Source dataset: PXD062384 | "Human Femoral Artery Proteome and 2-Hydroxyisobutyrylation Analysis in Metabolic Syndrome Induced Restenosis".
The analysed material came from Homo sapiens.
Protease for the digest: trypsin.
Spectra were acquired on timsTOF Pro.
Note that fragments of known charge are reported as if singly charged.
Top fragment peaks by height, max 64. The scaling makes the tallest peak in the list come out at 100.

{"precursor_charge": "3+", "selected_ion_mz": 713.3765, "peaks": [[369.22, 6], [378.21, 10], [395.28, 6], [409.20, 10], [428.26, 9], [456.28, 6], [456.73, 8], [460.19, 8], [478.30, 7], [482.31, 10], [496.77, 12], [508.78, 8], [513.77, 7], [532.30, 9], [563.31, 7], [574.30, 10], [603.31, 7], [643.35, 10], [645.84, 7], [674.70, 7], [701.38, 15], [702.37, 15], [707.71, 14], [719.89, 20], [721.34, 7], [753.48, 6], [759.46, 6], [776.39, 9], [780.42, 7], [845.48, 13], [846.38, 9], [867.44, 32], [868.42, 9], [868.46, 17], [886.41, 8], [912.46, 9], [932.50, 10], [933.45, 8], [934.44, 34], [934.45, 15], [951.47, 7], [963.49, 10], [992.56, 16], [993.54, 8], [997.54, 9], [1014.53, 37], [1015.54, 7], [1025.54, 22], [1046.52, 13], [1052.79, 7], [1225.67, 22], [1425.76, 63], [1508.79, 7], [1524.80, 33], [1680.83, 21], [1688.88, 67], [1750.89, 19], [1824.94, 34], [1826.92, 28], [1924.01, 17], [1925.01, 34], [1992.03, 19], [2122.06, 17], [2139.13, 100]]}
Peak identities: no assignments
Candidates: not identified
Measured neutral mass: 2137.108 Da